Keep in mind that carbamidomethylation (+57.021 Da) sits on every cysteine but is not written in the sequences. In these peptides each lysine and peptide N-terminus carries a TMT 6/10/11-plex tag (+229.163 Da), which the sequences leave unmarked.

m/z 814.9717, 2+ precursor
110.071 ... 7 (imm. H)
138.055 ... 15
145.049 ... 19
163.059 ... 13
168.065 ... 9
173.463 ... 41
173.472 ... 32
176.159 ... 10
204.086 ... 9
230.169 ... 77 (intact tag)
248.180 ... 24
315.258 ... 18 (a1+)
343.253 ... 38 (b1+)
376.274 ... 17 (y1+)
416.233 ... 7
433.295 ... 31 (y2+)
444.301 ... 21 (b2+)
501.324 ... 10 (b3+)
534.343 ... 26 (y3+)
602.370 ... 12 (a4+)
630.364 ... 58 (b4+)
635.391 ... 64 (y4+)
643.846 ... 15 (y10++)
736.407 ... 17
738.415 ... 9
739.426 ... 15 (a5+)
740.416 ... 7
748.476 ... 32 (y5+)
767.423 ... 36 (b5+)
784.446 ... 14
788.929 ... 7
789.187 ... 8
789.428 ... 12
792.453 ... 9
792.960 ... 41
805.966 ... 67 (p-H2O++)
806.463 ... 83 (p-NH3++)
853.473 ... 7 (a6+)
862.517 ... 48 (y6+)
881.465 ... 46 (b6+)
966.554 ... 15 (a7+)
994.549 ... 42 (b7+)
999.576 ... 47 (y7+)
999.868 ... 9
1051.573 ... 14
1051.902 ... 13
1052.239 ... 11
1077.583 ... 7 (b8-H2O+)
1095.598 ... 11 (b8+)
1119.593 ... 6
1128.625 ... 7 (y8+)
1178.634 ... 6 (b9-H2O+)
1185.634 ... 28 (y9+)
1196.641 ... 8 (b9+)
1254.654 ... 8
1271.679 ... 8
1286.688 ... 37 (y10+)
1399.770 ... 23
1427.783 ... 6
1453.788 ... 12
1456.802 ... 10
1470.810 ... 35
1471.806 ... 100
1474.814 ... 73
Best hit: LTGEHNITTGK - high, 99%
Cleavages seen: 10 of 10
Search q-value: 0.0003
Protein match: CTP synthase (CTHT_0000390, G0RXU2)
Location: 82-92
Precursor neutral mass: 1627.929 Da

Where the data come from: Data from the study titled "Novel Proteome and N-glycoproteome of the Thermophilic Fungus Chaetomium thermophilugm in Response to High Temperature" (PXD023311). The sample was taken from Thermochaetoides thermophila. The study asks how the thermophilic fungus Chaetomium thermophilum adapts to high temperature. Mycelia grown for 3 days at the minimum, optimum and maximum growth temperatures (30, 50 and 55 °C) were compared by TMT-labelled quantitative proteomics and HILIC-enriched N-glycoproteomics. Experimental condition: strain: CGMCC 3.17990; material: mycelium; medium: CCM medium; time: 3 days growth; temperature: 30, 50 and 55 °C mixed in one TMT set; fraction: 7. Cleavage enzyme: trypsin. Peptides were fragmented with HCD and the spectra were recorded on Q Exactive Plus.